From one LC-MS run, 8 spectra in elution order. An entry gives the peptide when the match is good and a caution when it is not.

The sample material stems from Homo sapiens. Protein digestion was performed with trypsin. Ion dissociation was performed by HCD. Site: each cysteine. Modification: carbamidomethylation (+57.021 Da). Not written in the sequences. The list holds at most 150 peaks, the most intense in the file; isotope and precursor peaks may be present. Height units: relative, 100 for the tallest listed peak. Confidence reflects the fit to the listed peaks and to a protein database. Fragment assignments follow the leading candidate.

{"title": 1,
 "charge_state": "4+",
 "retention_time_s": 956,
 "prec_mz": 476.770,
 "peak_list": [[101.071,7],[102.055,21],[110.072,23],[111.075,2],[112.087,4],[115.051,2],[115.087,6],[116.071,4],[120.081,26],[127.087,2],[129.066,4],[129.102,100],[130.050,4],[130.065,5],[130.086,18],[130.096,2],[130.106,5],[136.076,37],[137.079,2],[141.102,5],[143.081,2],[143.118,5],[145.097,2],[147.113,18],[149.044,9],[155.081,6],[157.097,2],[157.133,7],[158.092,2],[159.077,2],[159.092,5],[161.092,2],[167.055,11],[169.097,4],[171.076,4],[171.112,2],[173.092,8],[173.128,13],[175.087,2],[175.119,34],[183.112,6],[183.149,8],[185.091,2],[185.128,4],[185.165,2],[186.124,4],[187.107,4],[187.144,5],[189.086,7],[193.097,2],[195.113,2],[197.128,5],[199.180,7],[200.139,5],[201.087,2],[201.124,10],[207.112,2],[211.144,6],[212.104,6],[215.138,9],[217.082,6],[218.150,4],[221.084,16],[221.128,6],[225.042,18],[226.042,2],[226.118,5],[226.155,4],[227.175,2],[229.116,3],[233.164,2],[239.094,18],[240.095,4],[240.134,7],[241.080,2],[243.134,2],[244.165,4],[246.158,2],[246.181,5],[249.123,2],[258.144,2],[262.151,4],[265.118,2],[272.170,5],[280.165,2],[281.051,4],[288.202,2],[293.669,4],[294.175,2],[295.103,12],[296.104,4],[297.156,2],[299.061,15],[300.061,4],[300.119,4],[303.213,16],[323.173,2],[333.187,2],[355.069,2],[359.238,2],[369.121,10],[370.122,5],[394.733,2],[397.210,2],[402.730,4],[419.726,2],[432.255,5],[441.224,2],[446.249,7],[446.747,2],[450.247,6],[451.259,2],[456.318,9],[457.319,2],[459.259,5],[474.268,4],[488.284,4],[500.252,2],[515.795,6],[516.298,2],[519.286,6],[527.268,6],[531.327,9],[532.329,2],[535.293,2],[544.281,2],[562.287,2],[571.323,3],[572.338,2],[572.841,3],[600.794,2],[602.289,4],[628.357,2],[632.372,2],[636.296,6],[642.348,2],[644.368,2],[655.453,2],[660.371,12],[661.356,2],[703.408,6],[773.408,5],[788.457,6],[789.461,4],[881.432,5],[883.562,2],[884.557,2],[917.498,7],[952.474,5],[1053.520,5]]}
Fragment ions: y1 at 175.12, y2 at 303.21, y3 at 432.26, y4 at 531.33, y5 at 660.37, y6 at 788.46, y6(2+) at 394.73, y7 at 917.50, y7(2+) at 459.26, y8(2+) at 515.80, y9(2+) at 572.34, b2(2+) at 129.10, b4(3+) at 157.10, y1-NH3 at 158.09, y5-H2O at 642.35, y7-H2O(2+) at 450.25, y10-NH3(2+) at 628.36, b4-H2O at 451.26, Imm-E at 102.06, Imm-R-NH3 at 112.09, Imm-Y at 136.08, Imm-Y isotope at 137.08, y8(2+) isotope at 516.30, y4 isotope at 532.33, y6 isotope at 789.46
Matches: {"KKPN[+0.9840]YELLEKEVEKR": "50%", "KKPNYELLEKEVEKR at M+1": "45%"}

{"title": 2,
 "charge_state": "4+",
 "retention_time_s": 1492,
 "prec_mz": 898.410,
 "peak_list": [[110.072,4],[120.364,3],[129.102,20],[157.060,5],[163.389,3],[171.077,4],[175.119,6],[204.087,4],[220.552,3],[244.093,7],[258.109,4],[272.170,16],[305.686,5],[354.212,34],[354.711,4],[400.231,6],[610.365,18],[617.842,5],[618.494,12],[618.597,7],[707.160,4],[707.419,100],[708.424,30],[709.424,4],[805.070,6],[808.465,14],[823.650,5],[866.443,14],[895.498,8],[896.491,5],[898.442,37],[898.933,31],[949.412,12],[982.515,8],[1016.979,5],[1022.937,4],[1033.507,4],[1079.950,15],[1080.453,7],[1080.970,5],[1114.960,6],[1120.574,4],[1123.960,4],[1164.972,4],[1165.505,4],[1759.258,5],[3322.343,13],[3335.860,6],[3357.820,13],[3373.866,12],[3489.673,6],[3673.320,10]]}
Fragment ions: y1 at 175.12, y2 at 272.17, y3 at 400.23, y5 at 610.37, y5(2+) at 305.69, y6 at 707.42, y6(2+) at 354.21, y7 at 808.47, y8 at 895.50, y9 at 982.52, b18(2+) at 949.41, b19(2+) at 1022.94, b21(2+) at 1123.96, b21-H2O(2+) at 1114.96, int(NE) at 244.09, y6(2+) isotope at 354.71, y6 isotope at 708.42, y6 2nd isotope at 709.42
Matches: {"KLN[+0.9840]SSSSSSSNSSNEREDFDSTSSSSSTPPLQPR": "25%", "KLNSSSSSSSN[+0.9840]SSNEREDFDSTSSSSSTPPLQPR": "20%", "KLNSSSSSSSNSSN[+0.9840]EREDFDSTSSSSSTPPLQPR": "20%", "KLNSSSSSSSNSSNEREDFDSTSSSSSTPPLQPR at M+1": "15%"}

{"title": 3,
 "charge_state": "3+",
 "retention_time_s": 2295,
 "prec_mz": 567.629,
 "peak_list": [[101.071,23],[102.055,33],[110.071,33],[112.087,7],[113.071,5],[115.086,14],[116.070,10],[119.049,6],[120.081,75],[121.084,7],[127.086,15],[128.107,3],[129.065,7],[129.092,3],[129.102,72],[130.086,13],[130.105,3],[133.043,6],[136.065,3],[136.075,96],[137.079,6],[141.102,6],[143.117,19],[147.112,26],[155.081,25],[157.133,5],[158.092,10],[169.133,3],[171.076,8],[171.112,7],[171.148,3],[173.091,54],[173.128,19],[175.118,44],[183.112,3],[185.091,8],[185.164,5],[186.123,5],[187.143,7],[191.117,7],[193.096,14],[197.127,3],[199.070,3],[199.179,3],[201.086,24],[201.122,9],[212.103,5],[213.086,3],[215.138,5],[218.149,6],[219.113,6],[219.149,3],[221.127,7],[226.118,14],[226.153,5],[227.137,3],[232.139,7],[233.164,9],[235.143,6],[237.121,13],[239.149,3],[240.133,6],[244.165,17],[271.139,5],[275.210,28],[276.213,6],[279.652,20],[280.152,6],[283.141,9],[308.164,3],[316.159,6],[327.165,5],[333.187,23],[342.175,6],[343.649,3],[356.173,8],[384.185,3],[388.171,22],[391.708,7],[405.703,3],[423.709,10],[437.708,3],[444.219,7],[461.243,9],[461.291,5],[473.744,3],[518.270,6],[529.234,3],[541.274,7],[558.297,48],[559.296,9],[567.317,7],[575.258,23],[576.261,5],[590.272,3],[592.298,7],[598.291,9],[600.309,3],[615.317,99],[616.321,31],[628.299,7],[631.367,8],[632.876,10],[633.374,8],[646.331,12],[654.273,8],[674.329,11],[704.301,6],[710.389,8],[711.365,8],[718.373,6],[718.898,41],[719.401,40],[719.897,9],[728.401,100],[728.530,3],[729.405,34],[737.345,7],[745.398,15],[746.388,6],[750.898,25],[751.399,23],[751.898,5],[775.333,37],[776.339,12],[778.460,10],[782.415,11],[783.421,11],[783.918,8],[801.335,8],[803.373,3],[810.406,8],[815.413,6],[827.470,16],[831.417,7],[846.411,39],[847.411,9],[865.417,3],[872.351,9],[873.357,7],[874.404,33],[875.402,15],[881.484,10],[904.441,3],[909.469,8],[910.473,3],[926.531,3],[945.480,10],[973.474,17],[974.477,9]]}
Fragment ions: y1 at 175.12, y2 at 232.14, y3 at 333.19, y4 at 461.24, y5 at 558.30, y5(2+) at 279.65, y6 at 615.32, y6(2+) at 308.16, y7 at 728.40, y8 at 827.47, y9 at 926.53, y14(2+) at 750.90, y15(2+) at 815.41, b2 at 201.09, b5 at 529.23, b6 at 628.30, b7 at 775.33, b7(2+) at 388.17, b8 at 874.40, b8(2+) at 437.71, b9 at 973.47, y1-NH3 at 158.09, y3-NH3 at 316.16, y4-NH3 at 444.22, y5-NH3 at 541.27, y5-NH3(2+) at 271.14, y6-NH3 at 598.29, y7-H2O at 710.39, y14-CH4SO(2+) at 718.90, y15-CH4SO(2+) at 783.42, b8-CH4SO at 810.41, b9-CH4SO at 909.47, a2 at 173.09, a6 at 600.31, a8 at 846.41, a9 at 945.48, int(GPQ) at 283.14, int(PQT) at 327.17, int(GPQT) at 384.19, Imm-Q at 101.07, Imm-E at 102.06, Imm-R-NH3 at 112.09, y5(2+) isotope at 280.15, y5 isotope at 559.30, y6 isotope at 616.32, y14-CH4SO(2+) isotope at 719.40, y14-CH4SO(2+) 2nd isotope at 719.90, y7 isotope at 729.41, y14(2+) isotope at 751.40, y14(2+) 2nd isotope at 751.90, b7 isotope at 776.34, y15-CH4SO(2+) isotope at 783.92, a8 isotope at 847.41, b8 isotope at 875.40, b9-CH4SO isotope at 910.47, b9 isotope at 974.48
Matches: {"AEGDRVM[+15.9949]VVLGPQTGR": "99%"}
Molecular formula: C70H121N23O24S; Order taken from the database: G3-R5

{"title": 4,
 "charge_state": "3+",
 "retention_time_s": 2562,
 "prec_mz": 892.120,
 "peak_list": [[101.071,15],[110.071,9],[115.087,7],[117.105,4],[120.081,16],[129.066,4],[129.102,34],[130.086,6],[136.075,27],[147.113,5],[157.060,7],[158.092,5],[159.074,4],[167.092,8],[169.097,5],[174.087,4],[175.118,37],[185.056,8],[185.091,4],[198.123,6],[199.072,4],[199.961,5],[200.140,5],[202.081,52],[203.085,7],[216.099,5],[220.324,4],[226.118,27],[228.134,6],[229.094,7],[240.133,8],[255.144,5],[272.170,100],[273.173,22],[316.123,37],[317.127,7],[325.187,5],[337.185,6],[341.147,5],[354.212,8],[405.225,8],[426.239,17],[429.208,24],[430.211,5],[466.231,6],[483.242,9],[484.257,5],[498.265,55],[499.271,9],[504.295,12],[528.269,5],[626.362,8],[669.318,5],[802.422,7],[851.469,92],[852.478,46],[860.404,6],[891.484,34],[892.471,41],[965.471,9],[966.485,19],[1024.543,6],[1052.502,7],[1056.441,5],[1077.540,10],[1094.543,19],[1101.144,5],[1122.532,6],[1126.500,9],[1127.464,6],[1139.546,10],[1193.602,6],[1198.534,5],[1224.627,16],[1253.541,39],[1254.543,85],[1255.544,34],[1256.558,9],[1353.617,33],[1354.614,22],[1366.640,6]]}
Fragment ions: y1 at 175.12, y2 at 272.17, y4 at 498.27, y5 at 626.36, y7 at 851.47, y7(2+) at 426.24, y8 at 966.49, y9 at 1094.54, y10 at 1193.60, b3 at 405.23, b4 at 504.30, b8 at 802.42, b9 at 965.47, b9(2+) at 483.24, b10 at 1052.50, b11 at 1139.55, y1-NH3 at 158.09, y2-NH3 at 255.14, y9-NH3 at 1077.54, b11-NH3 at 1122.53, int(PS) at 185.09, int(PQ-CO) at 198.12, int(IN-CO) at 200.14, int(SGG) at 202.08, int(PQ) at 226.12, int(IN) at 228.13, int(NN) at 229.09, int(QDP) at 341.15, int(PQK) at 354.21, int(SINN) at 429.21, Imm-Q at 101.07, Imm-F at 120.08, Imm-Y at 136.08, int(SGG) isotope at 203.09, y2 isotope at 273.17, int(SINN) isotope at 430.21, y4 isotope at 499.27, y7 isotope at 852.48
Matches: {"FTRVPSGGYSSINNVQDPQKPEPR at M+1": "90%"}
Molecular formula: C116H181N35O38; Order taken from the database: F1-R3, P5-G8, I12-N14, P18-Q19, P21-E22

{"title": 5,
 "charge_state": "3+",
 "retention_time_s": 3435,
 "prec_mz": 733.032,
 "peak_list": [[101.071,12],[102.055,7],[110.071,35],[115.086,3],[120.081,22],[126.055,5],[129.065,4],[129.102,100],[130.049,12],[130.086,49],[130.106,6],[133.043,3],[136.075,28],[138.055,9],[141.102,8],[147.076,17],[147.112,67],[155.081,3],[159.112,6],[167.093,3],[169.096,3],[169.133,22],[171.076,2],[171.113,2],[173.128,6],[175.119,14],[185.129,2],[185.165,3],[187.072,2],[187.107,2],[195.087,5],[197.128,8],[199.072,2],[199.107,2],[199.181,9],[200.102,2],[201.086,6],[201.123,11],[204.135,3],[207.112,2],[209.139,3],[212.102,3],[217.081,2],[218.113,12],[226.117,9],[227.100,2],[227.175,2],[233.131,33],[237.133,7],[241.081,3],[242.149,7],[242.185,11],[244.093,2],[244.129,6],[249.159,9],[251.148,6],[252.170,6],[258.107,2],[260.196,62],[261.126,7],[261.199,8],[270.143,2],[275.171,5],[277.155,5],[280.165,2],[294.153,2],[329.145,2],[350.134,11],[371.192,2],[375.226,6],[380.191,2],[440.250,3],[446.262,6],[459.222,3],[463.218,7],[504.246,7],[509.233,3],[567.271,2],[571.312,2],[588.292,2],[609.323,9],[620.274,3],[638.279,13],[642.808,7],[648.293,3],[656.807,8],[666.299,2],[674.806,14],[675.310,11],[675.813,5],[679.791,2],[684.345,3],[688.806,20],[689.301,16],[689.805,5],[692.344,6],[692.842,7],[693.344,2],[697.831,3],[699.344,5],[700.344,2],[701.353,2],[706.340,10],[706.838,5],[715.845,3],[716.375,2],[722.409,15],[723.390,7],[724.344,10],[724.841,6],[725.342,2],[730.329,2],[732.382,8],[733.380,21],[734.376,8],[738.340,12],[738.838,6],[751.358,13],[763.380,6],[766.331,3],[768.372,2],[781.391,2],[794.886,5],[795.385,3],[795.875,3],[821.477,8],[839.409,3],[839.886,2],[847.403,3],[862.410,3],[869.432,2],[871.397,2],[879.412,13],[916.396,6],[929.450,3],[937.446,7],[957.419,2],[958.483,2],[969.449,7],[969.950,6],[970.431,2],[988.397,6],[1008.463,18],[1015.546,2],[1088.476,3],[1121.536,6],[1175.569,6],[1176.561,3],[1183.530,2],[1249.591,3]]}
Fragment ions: y1 at 147.11, y2 at 260.20, y3 at 375.23, y4 at 446.26, y5 at 609.32, y6 at 722.41, y7 at 821.48, y9 at 1015.55, y10 at 1175.57, y10(2+) at 588.29, b2 at 261.13, b4 at 504.25, b10(2+) at 620.27, b11(2+) at 688.81, b12(2+) at 738.34, b13(2+) at 794.89, b16(2+) at 969.45, y1-H2O at 129.10, y1-NH3 at 130.09, y2-H2O at 242.19, b2-CH4SO at 197.13, b4-CH4SO at 440.25, b11-H2O(2+) at 679.79, a2 at 233.13, int(GH-CO) at 167.09, int(AD) at 187.07, int(GH) at 195.09, int(HV-CO) at 209.14, int(HV) at 237.13, int(NE) at 244.09, int(KD) at 244.13, int(LY-CO) at 249.16, int(LY) at 277.16, int(GHV) at 294.15, int(YAD) at 350.13, int(LYAD) at 463.22, Imm-E at 102.06, Imm-H at 110.07, Imm-F at 120.08, Imm-C(cam) at 133.04, Imm-Y at 136.08, y1-H2O isotope at 130.11, y2 isotope at 261.20, b12(2+) isotope at 738.84, b13(2+) isotope at 795.39, b16(2+) isotope at 969.95
Matches: {"M[+15.9949]LKDKFNECGHVLYADIK": "99%"}
Molecular formula: C97H153N25O29S2; Order taken from the database: M1-L2, K3-D4, K5-E8

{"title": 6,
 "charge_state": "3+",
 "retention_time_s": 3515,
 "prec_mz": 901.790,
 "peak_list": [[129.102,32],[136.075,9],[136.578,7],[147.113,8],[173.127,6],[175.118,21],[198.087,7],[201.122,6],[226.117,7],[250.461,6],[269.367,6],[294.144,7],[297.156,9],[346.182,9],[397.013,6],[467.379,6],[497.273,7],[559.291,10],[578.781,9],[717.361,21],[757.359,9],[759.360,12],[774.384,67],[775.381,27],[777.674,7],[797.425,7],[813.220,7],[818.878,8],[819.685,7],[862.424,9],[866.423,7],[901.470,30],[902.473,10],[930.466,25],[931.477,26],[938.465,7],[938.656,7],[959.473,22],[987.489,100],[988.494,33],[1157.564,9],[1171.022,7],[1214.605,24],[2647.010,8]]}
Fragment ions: y1 at 175.12, y3 at 346.18, y6 at 559.29, y8 at 717.36, y9 at 774.38, y11 at 930.47, y12 at 987.49, y15 at 1214.61, b5(2+) at 294.14, b7 at 759.36, b9 at 959.47, y9-NH3 at 757.36, b11-H2O(2+) at 578.78, a9 at 931.48, int(SL-CO) at 173.13, int(SL) at 201.12, y9 isotope at 775.38, y12 isotope at 988.49
Matches: {"KSNEQATSLNTVGGTGGIGGVGGTGGVGNR at M+1": "90%"}
Molecular formula: C108H184N38O43; Order taken from the database: K1-Q5, A6-T7, S8-L9, N10-T15, G16-I18, G20-V21, G23-T24, G25-V27, G28-N29

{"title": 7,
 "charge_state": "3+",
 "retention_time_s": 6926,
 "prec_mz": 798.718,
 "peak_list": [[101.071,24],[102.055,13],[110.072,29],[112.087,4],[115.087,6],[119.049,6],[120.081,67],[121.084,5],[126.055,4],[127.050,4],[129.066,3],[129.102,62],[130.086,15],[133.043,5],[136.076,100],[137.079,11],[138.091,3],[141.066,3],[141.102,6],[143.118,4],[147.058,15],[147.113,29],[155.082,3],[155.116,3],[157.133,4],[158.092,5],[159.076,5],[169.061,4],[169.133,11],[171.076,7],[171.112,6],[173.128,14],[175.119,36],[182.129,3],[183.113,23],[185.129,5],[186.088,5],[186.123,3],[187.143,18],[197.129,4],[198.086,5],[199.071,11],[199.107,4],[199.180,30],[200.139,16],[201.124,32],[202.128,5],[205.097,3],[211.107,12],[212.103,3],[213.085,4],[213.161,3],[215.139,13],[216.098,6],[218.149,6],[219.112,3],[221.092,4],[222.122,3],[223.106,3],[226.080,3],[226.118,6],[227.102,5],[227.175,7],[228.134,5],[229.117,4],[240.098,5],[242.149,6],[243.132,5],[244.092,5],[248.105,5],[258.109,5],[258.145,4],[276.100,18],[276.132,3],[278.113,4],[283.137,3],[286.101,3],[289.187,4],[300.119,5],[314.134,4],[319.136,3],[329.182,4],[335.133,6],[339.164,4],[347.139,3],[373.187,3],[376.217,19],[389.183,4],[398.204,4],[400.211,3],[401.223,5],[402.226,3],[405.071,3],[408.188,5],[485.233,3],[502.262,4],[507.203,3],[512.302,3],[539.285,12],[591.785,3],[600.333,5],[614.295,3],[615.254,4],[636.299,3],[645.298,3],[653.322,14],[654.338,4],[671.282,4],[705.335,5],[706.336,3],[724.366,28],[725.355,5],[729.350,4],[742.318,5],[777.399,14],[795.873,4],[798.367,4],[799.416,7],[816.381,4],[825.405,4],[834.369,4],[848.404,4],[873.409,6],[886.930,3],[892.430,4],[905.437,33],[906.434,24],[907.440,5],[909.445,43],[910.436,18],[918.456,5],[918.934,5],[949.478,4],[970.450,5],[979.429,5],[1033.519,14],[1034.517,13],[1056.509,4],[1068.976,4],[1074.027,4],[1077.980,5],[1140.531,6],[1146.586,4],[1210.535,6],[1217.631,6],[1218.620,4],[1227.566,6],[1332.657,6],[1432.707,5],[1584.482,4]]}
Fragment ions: y1 at 147.11, y2 at 218.15, y3 at 289.19, y4 at 376.22, y5 at 539.29, y6 at 653.32, y7 at 724.37, y9 at 909.45, y10 at 1056.51, y12 at 1227.57, y12(2+) at 614.30, b3 at 401.22, b4 at 502.26, y1-NH3 at 130.09, y2-H2O at 200.14, y2-NH3 at 201.12, y6-NH3 at 636.30, y9-NH3 at 892.43, y12-NH3 at 1210.54, b7-H2O at 729.35, b8-H2O at 816.38, b9-H2O at 873.41, a1 at 129.10, int(SA-H2O) at 141.07, int(GI-CO) at 143.12, int(GQ-CO) at 158.09, int(SA) at 159.08, int(GI) at 171.11, int(GQ) at 186.09, int(ASG-H2O) at 198.09, int(FG) at 205.10, int(ASG) at 216.10, int(YG) at 221.09, int(SGI) at 258.15, int(NY) at 278.11, int(ASGI) at 329.18, int(YGN) at 335.13, Imm-Q at 101.07, Imm-F at 120.08, Imm-Y at 136.08, Imm-F isotope at 121.08, Imm-Y isotope at 137.08, y2-NH3 isotope at 202.13, b3 isotope at 402.23
Matches: {"[+43.0058]-IIMTSSASGIYGNFGQANYSAAK": "99%"}
Molecular formula: C104H160N28O35S; Order taken from the database: I1-M3, S5-Y11, G12-N13, G15-Q16

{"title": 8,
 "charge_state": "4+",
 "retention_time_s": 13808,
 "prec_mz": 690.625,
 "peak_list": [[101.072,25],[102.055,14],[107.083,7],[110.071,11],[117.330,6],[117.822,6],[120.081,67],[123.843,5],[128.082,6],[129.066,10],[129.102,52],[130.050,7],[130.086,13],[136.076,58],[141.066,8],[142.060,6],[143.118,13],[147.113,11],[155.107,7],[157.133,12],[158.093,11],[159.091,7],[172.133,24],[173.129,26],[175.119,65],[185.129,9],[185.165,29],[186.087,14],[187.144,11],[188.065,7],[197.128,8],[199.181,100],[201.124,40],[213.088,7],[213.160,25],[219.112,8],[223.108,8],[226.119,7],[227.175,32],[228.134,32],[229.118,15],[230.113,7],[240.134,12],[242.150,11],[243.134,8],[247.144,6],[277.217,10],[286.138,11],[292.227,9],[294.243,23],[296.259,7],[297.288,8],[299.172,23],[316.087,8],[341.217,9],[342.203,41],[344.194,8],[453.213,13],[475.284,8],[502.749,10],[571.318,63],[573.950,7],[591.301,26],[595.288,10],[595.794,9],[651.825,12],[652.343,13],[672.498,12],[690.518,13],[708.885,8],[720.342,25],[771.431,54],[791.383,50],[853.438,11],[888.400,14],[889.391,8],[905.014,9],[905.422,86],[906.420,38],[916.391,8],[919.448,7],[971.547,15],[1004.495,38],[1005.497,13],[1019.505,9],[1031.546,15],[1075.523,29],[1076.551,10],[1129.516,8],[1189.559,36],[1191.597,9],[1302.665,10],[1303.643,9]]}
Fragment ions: y1 at 175.12, y4 at 591.30, y5 at 720.34, y6 at 791.38, y7 at 905.42, y7(2+) at 453.21, y8 at 1004.50, y8(2+) at 502.75, y9 at 1075.52, y10 at 1189.56, y10(2+) at 595.29, y11 at 1302.67, y11(2+) at 651.83, b2 at 227.18, b3 at 342.20, b9 at 1031.55, y1-NH3 at 158.09, y7-NH3 at 888.40, a2 at 199.18, int(TV-CO) at 173.13, int(VI-CO) at 185.17, int(NA) at 186.09, int(TV) at 201.12, int(VI) at 213.16, int(LN) at 228.13, int(LD) at 229.12, int(DLG) at 286.14, int(LNA) at 299.17, int(ILN) at 341.22, Imm-Q at 101.07, Imm-E at 102.06, Imm-F at 120.08, y10(2+) isotope at 595.79, y7 isotope at 906.42, y8 isotope at 1005.50
Matches: {"ILDLGFEKDITVILNAVNAECQKR": "99%"}
Molecular formula: C121H203N33O38S; Order taken from the database: L4-D9, I10-I13, C21-K23